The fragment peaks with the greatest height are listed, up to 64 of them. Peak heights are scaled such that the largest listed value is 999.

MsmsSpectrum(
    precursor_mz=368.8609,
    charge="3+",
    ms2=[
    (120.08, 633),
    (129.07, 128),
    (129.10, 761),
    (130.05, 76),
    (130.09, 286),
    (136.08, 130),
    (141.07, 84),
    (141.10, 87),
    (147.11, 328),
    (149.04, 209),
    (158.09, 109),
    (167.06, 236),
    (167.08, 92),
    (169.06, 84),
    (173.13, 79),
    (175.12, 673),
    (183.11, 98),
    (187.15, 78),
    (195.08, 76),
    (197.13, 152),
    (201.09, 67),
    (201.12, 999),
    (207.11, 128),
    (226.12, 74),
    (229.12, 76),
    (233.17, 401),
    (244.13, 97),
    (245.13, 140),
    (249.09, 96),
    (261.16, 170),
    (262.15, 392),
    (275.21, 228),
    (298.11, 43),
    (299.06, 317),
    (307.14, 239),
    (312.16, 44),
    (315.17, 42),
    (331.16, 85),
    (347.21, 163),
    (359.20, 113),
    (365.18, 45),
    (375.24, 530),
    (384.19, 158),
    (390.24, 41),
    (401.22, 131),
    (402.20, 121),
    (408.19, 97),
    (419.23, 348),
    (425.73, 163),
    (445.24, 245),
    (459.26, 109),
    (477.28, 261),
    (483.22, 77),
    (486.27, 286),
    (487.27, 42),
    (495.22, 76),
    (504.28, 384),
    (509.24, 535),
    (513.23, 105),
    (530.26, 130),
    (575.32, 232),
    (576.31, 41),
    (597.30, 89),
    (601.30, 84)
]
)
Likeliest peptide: KGESQAEISR
Estimated confidence: almost certain
PTMs: none
Explained intensity: 28%
Backbone bonds with an ion: 7 of 9
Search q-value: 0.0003
Order taken from the database: K1-E3
Labelled peaks:
  158.09 y1-NH3
  175.12 y1
  244.13 y4-NH3^2
  245.13 y2-NH3
  262.15 y2
  315.17 b3
  375.24 y3
  384.19 b4-H2O
  402.20 b4
  486.27 y4-H2O
  504.28 y4
  513.23 b5-NH3
  530.26 b5
  575.32 y5
  601.30 b6

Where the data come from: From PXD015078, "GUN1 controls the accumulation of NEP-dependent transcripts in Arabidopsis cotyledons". The sample was sourced from Arabidopsis thaliana. Sample details: strain: Col-0; genotype: wild type; material: seedlings (cotyledons); treatment: none (no lincomycin); time: 6 days after sowing; extract: soluble protein fraction. enzyme=trypsin. The instrument was Q Exactive.